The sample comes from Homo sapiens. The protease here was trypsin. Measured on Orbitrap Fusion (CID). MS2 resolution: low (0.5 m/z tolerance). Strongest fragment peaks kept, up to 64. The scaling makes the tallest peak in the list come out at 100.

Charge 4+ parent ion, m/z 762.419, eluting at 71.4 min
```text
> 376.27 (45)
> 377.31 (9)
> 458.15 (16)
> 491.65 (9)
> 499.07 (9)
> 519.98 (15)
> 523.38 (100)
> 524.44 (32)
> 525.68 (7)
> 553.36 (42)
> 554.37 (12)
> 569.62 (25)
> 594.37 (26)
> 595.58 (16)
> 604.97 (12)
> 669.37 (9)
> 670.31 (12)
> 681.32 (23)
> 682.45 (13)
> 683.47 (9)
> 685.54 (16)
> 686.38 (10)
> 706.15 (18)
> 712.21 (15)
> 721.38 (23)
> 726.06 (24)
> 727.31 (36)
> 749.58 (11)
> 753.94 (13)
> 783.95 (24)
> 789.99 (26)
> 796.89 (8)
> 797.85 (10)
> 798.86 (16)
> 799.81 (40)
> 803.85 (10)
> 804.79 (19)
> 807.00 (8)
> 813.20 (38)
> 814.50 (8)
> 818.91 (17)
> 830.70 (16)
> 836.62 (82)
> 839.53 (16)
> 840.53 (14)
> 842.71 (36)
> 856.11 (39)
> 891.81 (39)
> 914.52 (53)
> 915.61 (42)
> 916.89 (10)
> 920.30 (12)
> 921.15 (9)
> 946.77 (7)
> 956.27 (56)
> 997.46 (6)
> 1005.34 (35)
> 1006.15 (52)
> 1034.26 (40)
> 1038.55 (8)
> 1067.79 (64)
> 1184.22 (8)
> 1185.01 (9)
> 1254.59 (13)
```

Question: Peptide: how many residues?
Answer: Its length is 26 residues.

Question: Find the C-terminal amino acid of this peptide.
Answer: Lysine [K].

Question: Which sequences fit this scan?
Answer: [+229.1629]-PLLPYTPGSDVAGVIEAVGDNASAFK[+229.1629] (99%)

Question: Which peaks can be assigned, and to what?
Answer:
* 376.27 = y1
* 523.38 = y2
* 594.37 = y3
* 681.32 = y4
* 1038.55 = y8
* 519.98 = y8^2+
* 604.97 = y10^2+
* 669.37 = y11^2+
* 726.06 = y12^2+
* 803.85 = y14^2+
* 839.53 = y15^2+
* 553.36 = b3
* 914.52 = b6
* 749.58 = b13^2+
* 798.86 = b14^2+
* 920.30 = b16^2+
* 1005.34 = b18^2+
* 789.99 = b14-H2O^2+
* 377.31 = y1 M+1
* 524.44 = y2 M+1
* 554.37 = b3 M+1
* 682.45 = y4 M+1